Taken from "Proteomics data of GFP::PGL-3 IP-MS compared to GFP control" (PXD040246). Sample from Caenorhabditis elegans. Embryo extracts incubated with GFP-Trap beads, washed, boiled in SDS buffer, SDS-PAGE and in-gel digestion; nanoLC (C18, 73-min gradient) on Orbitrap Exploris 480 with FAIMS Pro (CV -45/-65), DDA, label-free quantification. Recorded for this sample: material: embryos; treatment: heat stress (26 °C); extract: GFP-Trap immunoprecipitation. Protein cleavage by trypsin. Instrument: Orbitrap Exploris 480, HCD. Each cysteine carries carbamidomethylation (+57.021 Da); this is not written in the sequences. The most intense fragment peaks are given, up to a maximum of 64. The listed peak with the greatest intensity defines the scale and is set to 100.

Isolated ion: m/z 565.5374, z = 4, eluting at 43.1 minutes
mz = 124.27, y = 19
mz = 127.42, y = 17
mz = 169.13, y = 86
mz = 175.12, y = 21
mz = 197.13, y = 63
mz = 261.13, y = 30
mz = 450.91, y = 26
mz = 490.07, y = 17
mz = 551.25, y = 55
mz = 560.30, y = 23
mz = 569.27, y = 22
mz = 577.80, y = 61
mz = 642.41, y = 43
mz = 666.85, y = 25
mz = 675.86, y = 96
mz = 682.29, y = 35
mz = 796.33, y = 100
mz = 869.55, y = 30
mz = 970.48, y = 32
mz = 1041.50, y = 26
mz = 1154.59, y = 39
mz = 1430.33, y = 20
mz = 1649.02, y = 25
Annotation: [(175.12, "y1 +R"), (970.48, "y8"), (1041.50, "y9 +A"), (1154.59, "y10 +L"), (577.80, "y10^2+"), (675.86, "y12^2+ +PV"), (450.91, "y12^3+"), (551.25, "b6"), (682.29, "b7 +M"), (796.33, "b8 +N"), (666.85, "y12-18^2+"), (169.13, "internal PV-28"), (197.13, "internal PV")]
Ranking:
1. HGGLGEMNIPVLADTNHQISR 0.90
Chemical formula: C95H155N31O31S
Backbone bonds with an ion: 8 of 20
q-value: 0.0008
Source protein: Peroxiredoxin prdx-2 (prdx-2, A0A0K3AUJ9)
Residues: 97-117
Residues the ladder does not order: H1-E6, P10-V11, D14-S20